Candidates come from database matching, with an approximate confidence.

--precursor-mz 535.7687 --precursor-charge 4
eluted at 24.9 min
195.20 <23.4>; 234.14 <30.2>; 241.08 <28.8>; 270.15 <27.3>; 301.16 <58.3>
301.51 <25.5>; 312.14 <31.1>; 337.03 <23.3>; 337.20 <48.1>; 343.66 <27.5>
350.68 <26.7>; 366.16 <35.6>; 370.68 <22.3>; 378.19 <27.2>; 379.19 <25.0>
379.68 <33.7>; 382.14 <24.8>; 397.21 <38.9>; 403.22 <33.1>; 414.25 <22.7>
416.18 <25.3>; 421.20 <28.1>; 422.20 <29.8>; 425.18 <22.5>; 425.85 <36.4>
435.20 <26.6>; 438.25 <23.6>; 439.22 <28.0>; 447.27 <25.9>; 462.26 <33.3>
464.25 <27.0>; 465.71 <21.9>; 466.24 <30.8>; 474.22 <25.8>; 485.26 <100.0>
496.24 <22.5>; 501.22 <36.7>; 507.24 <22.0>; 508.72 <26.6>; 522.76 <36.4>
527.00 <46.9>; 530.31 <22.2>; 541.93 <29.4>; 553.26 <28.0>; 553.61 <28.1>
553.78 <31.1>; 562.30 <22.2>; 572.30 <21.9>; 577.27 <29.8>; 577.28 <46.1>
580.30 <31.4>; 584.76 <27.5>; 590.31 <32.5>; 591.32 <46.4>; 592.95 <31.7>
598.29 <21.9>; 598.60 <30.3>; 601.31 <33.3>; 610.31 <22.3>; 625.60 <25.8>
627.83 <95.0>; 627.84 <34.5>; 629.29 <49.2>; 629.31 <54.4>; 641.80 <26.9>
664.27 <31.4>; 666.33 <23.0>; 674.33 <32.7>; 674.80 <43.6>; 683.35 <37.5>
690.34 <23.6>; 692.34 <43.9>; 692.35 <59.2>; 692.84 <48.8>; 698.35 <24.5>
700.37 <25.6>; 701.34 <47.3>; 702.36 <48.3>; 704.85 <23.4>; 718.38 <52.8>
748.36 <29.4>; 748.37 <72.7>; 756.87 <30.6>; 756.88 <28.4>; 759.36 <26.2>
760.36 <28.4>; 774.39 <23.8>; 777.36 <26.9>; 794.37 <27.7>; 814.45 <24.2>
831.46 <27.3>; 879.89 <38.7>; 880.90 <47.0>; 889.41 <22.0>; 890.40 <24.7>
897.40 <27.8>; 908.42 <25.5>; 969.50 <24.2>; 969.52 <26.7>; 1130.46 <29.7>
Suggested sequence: HKAEYQENATHLQQDLSK 99%
Molecular formula: C91H142N28O32; Monoisotopic mass: 2139.0345 Da; Error: +5.2 ppm; Share of listed intensity explained: 25%; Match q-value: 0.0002; From protein: Transcription regulator TrmB N-terminal domain-containing protein (NEF87_001274, A0ABY6HQY6); Residues the ladder does not order: H1-A3, N8-H11, S17-K18
Explained peaks: y2 (234.14), b3 (337.20), y6-H2O^2 (350.68), b6-NH3^2 (370.68), b6^2 (379.19), b7-NH3^2 (435.20), a4 (438.25), y4 (462.26), b4 (466.24), y5-H2O (572.30), y5 (590.31), b15^3 (598.60), a5 (601.31), y11^2 (627.83), b5 (629.31), y12-H2O^2 (683.35), y12^2 (692.35), y6-H2O (700.37), y6-NH3 (701.34), y6 (718.38), y7-NH3 (814.45), y7 (831.46), b15^2 (897.40)

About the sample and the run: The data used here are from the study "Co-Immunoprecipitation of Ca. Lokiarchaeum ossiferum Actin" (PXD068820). The analysed material came from Candidatus Lokiarchaeum ossiferum. The study asks which proteins interact with the archaeal actin homologue (Lokiactin) in the Asgard archaeon Candidatus Lokiarchaeum ossiferum, as part of work on actin-dependent protrusion dynamics and crawling motility. Formaldehyde-crosslinked enrichment cultures were lysed, and Lokiactin complexes were immunoprecipitated with an anti-Lokiactin antibody, with IgG beads as the negative control, in replicate pull-downs. Conditions of this sample: material: formaldehyde-crosslinked cell lysate; treatment: IgG beads (control); extract: immunoprecipitation, on-bead digest. Digestion enzyme: trypsin. These spectra were measured on timsTOF HT.